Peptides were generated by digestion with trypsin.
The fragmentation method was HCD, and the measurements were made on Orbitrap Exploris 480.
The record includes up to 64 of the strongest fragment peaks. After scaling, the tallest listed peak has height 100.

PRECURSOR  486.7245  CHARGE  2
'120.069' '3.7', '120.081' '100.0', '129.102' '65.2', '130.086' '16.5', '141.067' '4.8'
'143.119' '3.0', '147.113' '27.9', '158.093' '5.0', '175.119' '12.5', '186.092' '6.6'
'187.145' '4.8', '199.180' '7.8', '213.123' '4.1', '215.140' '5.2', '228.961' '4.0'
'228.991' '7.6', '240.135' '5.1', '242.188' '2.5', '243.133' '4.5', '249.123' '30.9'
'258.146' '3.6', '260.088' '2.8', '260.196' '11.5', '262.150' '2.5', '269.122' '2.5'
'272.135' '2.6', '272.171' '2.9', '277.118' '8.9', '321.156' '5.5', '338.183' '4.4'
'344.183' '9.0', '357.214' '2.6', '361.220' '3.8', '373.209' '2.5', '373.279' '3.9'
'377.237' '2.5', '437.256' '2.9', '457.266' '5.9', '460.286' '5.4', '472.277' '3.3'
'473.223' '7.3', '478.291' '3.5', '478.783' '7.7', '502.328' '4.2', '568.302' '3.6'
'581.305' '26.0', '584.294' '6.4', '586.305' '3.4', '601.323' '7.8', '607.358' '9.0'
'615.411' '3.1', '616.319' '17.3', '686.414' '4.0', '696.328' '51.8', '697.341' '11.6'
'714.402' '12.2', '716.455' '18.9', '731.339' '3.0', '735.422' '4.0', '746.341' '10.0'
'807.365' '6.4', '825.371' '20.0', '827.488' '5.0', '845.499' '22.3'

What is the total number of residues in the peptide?
Residue count: 8.

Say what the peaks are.
175.119 y1, 338.183 y2, 437.256 y3, 581.305 y5, 696.328 y6, 825.371 y7, 277.118 b2, 158.093 y1-NH3, 321.156 y2-NH3, 807.365 y7-H2O, 249.123 a2, 260.088 internal DGS, 120.081 immonium F

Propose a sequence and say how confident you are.
FEDGSVYR
ID confidence: 0.99
Probable co-eluting peptide: KETIEIIK (2+, m/z 487.30): 147.113 y1, 258.146 b2, 260.196 y2, 373.279 y3, 472.277 b4, 601.323 b5, 615.411 y5, 714.402 b6, 716.455 y6, 827.488 b7, 845.499 y7